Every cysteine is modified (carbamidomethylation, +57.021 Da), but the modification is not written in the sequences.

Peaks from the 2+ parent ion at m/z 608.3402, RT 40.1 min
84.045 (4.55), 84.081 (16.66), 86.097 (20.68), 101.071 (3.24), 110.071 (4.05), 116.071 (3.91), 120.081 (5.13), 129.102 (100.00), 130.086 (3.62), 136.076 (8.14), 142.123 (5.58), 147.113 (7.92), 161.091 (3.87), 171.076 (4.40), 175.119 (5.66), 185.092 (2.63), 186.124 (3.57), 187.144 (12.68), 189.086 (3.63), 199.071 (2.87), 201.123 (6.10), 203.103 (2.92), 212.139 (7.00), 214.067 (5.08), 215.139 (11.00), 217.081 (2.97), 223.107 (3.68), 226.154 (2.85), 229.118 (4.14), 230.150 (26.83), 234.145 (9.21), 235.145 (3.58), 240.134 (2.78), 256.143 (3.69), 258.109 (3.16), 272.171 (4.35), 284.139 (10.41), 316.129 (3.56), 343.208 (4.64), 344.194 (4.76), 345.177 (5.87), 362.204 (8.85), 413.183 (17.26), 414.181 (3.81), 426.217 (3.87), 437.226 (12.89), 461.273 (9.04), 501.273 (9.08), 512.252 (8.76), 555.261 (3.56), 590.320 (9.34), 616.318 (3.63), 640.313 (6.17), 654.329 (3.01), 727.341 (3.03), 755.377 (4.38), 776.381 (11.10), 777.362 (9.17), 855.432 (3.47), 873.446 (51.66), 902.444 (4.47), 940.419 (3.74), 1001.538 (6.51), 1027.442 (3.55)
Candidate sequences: {"ITKPWEVQSK": "near certain"}
Bonds covered: 7 of 9; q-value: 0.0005; Specificity: one end was not made by the enzyme
Peak labels:
y1: 147.113
y2: 234.145
y3: 362.204
y4: 461.273
y5: 590.320
y7: 873.446
y7²⁺: 437.226
y8: 1001.538
y8²⁺: 501.273
b2: 215.139
y1-H2O: 129.102
y1-NH3: 130.086
y3-H2O: 344.194
y3-NH3: 345.177
y7-H2O: 855.432
a2: 187.144
int(PWE): 413.183
int(PWEV): 512.252
int(PWEVQ): 640.313
int(PWEVQS): 727.341
E-H2O immonium: 84.045
K-NH3 immonium: 84.081
L/I immonium: 86.097
Q immonium: 101.071

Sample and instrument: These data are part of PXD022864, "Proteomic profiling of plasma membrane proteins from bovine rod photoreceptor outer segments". Species in the dataset: Bos taurus and Mus musculus. Experimental condition: material: retina serial section; section number: 2. Proteins were subjected to digestion with trypsin. How were the spectra acquired? On Q Exactive HF, using HCD.